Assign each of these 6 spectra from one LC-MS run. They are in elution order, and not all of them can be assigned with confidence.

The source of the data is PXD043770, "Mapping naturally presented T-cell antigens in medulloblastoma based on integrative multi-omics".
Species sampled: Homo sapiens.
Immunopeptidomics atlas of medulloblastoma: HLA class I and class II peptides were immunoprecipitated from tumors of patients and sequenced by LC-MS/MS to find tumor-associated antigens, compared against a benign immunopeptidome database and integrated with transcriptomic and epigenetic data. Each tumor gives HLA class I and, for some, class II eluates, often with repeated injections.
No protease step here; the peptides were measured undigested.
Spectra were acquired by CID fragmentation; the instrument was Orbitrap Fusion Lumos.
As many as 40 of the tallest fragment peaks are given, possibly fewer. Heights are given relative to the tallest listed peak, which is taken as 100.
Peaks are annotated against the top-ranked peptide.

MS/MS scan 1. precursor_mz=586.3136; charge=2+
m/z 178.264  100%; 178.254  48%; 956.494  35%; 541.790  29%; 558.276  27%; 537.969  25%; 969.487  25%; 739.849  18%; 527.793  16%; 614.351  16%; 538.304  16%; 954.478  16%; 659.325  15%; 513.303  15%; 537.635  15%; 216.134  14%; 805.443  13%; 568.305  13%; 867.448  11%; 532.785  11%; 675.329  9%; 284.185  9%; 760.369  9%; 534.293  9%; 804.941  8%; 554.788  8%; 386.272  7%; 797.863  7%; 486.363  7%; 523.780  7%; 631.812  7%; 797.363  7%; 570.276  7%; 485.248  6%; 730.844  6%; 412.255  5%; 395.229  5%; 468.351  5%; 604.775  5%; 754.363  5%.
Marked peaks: y5 = 558.276, y6 +T = 659.325, y7 +T = 760.369, y9 +PV = 956.494, b2 +SK = 216.134, b4 +PV = 412.255, b5 +T = 513.303, b6 +T = 614.351, b9 +PEE = 969.487, b9++ = 485.248, b10++ +I = 541.790, b4-NH3 = 395.229, b10-H2O++ = 532.785
Proposed peptide: SKPVTTPEEIA
P(correct): 99%
Theoretical neutral mass: 1170.6132 Da | Matched intensity: 35% | Protein match: 60 kDa heat shock protein, mitochondrial (HSPD1, P10809) | Location: 159-169 | Species: Homo sapiens

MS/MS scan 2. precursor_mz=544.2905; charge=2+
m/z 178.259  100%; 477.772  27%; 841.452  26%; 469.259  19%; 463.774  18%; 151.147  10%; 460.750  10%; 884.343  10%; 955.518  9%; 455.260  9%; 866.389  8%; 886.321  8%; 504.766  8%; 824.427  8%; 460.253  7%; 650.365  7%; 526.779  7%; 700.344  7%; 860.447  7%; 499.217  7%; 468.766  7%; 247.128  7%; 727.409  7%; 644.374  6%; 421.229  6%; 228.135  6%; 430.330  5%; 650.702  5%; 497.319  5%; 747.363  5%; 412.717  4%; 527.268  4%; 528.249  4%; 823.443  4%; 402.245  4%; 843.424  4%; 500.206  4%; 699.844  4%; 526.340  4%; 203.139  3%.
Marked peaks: y2 +LD = 247.128, y6 = 747.363, y7 +L = 860.447, b2 +LN = 228.135, b4 +LR = 497.319, b6 +ET = 727.409, b7 +N = 841.452, b7++ = 421.229, b8++ +L = 477.772, y7-NH3 = 843.424, b7-H2O = 823.443, b7-NH3 = 824.427, b7-NH3++ = 412.717, b8-H2O++ = 468.766, b8-NH3++ = 469.259
Proposed peptide: LNLRETNLD
P(correct): 99%
Theoretical neutral mass: 1086.5669 Da | Matched intensity: 34% | Protein match: Vimentin (VIM, P08670) | Location: 421-429 | Species: Homo sapiens

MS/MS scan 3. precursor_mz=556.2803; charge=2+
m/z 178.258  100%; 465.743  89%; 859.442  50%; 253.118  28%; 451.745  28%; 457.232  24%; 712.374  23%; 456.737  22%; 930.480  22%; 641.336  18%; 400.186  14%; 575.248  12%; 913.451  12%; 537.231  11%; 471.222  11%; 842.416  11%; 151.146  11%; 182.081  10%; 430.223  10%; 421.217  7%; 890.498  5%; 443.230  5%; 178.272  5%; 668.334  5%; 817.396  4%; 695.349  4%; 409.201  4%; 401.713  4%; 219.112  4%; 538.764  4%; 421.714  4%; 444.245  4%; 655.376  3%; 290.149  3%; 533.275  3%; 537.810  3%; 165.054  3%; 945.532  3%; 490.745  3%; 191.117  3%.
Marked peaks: y1 +Y = 182.081, y2 +A = 253.118, y3 +F = 400.186, y4 +A = 471.222, b5 = 641.336, b6 +A = 712.374, b7 +F = 859.442, b7++ = 430.223, b8 +A = 930.480, b8++ = 465.743, b6-NH3 = 695.349, b7-NH3 = 842.416, b7-H2O++ = 421.217, b7-NH3++ = 421.714, b8-NH3 = 913.451, b8-H2O++ = 456.737, b8-NH3++ = 457.232, AF-CO internal = 191.117, AF internal = 219.112, AFA internal = 290.149
Proposed peptide: QRQDIAFAY
P(correct): 99%
Theoretical neutral mass: 1110.5458 Da | Matched intensity: 63% | Protein match: Annexin A2 (ANXA2, P07355) | Location: 67-75 | Species: Homo sapiens

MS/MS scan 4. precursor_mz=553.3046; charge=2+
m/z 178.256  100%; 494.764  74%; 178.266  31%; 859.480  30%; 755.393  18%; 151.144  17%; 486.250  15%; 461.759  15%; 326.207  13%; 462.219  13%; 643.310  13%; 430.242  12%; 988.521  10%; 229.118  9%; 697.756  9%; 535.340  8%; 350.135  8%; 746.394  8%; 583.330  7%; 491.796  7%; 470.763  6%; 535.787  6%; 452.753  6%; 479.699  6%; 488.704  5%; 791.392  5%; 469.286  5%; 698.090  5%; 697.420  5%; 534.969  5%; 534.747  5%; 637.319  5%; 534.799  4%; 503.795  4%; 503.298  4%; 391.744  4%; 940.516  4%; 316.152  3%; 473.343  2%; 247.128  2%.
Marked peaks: y2 +EV = 247.128, b5 = 583.330, b6 +Y = 746.394, b7 +L = 859.480, b7++ = 430.242, b8 +E = 988.521, b8++ = 494.764, y2-H2O = 229.118, b8-NH3++ = 486.250
Proposed peptide: RINAQYLEV
P(correct): 80%
Further peaks fit a co-eluting peptide: GYEPPVQESV (2+, m/z 552.76): b3 = 350.135, y4 = 462.219, b6 = 643.310, y7 = 755.393

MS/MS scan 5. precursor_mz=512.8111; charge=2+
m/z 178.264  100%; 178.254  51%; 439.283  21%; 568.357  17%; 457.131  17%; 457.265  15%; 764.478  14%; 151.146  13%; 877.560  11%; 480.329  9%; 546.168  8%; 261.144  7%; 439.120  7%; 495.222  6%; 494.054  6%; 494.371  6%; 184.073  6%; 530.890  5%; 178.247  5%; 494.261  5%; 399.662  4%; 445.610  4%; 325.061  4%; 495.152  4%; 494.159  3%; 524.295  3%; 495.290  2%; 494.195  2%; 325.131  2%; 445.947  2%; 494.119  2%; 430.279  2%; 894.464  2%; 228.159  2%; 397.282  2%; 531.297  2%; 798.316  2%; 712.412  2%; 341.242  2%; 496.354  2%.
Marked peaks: y2 +LE = 261.144, y4 +PV = 457.265, b5 = 568.357, b7 +PV = 764.478, b8 +L = 877.560, b8++ = 439.283, b8-H2O++ = 430.279
Proposed peptide: RQGLLPVLE
P(correct): 55%

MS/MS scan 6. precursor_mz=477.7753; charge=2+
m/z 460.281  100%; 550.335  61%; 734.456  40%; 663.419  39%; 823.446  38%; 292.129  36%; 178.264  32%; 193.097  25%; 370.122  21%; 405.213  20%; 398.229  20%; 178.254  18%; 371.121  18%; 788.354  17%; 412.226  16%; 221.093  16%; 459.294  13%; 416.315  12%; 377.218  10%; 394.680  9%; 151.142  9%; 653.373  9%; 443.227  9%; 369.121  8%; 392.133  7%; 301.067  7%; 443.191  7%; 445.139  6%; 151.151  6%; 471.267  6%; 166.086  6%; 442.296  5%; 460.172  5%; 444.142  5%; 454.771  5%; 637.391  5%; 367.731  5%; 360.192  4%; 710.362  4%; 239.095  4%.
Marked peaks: y5 = 550.335, y6 +L = 663.419, y7 +A = 734.456, y7++ = 367.731, b2 +GY = 221.093, b3 +A = 292.129, b4 +L = 405.213, b7 +PHA = 710.362, b8 +I = 823.446, b8++ = 412.226, a2 = 193.097, a4 = 377.218
Proposed peptide: GYALPHAIL
P(correct): 99%
Theoretical neutral mass: 953.5335 Da | Matched intensity: 45%